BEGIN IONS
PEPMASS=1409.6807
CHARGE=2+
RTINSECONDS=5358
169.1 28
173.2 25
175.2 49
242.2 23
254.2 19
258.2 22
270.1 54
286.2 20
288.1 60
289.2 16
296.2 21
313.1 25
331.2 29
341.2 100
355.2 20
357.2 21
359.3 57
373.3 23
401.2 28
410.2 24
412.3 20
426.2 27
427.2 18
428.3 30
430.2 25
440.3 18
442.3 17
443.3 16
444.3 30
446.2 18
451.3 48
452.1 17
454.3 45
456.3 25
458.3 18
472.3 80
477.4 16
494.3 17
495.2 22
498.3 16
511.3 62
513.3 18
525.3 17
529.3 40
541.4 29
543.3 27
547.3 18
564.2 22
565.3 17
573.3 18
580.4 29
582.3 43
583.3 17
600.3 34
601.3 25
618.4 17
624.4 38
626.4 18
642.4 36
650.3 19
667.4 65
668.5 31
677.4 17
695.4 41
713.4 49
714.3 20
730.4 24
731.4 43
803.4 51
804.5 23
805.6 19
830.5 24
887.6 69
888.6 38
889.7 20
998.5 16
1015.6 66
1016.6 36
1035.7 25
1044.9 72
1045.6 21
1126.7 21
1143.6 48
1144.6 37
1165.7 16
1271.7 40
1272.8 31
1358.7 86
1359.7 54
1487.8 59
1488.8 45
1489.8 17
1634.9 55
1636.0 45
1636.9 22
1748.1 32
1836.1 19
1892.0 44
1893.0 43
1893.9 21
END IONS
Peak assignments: y1+ +R at 175.2 | y3+ +YL at 451.3 | y4+ +E at 580.4 | y5+ +S at 667.4 | y6+ +Y at 830.5 | y7+ +G at 887.6 | y8+ +Q at 1015.6 | y9+ +Q at 1143.6 | y10+ +Q at 1271.7 | y11+ +S at 1358.7 | y12+ +E at 1487.8 | y13+ +F at 1634.9 | y14+ +L at 1748.1 | y16+ +GS at 1892.0 | y18++ +PV at 1044.9 | b4+ at 359.3 | b5+ +L at 472.3 | b8+ +STA at 731.4 | y5-NH3+ at 650.3 | y8-NH3+ at 998.5 | y9-NH3+ at 1126.7 | y18-H2O++ at 1035.7 | b2-H2O+ at 169.1 | b4-H2O+ at 341.2 | b5-H2O+ at 454.3 | b6-H2O+ at 541.4 | b7-H2O+ at 642.4 | b8-H2O+ at 713.4 | a4+ at 331.2 | a5+ at 444.3 | b3-H2O+ or y2-H2O+ at 270.1 | b3+ or y2+ at 288.1 | y3+ 13C at 452.1 | y5+ 13C at 668.5 | b8-H2O+ 13C at 714.3 | y7+ 13C at 888.6 | y8+ 13C at 1016.6 | y9+ 13C at 1144.6 | y10+ 13C at 1272.8 | y11+ 13C at 1359.7 | y12+ 13C at 1488.8 | y13+ 13C at 1636.0 | y16+ 13C at 1893.0
Assignment: ADTALSTAPVGSLFESQQQGYSEYLR, near certain
Calculated monoisotopic mass: 2817.3457 Da | Mass error: +0.4 ppm | Intensity explained: 59% | Protein match: Uncharacterized protein (TGME49_289540, S8EZZ7) | Measured neutral mass: 2817.347 Da | Residues whose order the peaks leave open: A1-A4, S6-A8, P9-V10, G11-S12, Y24-L25

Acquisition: The sample was prepared from Toxoplasma gondii. Digest: trypsin. Instrument of acquisition: Orbitrap Eclipse. Expect fragment mass errors of up to 0.5 m/z.